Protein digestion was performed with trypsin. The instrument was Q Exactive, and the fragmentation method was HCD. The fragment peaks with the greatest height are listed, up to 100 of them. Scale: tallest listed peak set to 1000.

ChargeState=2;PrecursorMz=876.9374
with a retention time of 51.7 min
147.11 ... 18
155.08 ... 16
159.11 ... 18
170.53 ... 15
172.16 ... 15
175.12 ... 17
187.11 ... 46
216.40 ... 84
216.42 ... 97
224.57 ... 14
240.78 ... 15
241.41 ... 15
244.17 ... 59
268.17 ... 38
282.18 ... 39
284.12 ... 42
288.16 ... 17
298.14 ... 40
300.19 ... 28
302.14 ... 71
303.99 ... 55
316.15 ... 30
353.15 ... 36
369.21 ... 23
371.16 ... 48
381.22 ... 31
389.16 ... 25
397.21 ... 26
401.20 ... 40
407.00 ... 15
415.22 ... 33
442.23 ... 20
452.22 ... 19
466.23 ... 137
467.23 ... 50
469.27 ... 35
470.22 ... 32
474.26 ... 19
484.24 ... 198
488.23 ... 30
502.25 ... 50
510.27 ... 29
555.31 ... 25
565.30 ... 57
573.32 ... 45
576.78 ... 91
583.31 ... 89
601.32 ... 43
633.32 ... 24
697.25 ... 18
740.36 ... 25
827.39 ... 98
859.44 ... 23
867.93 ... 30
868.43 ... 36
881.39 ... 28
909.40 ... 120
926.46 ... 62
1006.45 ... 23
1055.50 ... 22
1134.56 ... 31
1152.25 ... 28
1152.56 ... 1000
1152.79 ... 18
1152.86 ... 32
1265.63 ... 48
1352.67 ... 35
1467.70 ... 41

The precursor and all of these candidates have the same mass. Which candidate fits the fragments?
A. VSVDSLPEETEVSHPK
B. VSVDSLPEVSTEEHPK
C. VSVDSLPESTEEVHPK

B fits best.

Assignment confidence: near certain
Fragment matches:
147.11: y1
244.17: y2
381.22: y3
510.27: y4
740.36: y6
827.39: y7
926.46: y8
1055.50: y9
1152.56: y10
576.78: y10^2
1265.63: y11
633.32: y11^2
1352.67: y12
1467.70: y13
187.11: b2
401.20: b4
488.23: b5
601.32: b6
268.17: b3-H2O
470.22: b5-H2O
583.31: b6-H2O
159.11: a2
573.32: a6
867.93: precursor-H2O^2
284.12: int(SVD-H2O)
288.16: int(VST)
298.14: int(DSL-H2O)
302.14: int(SVD)
316.15: int(DSL)
389.16: int(SVDS)
415.22: int(VDSL)
868.43: precursor-H2O^2 13C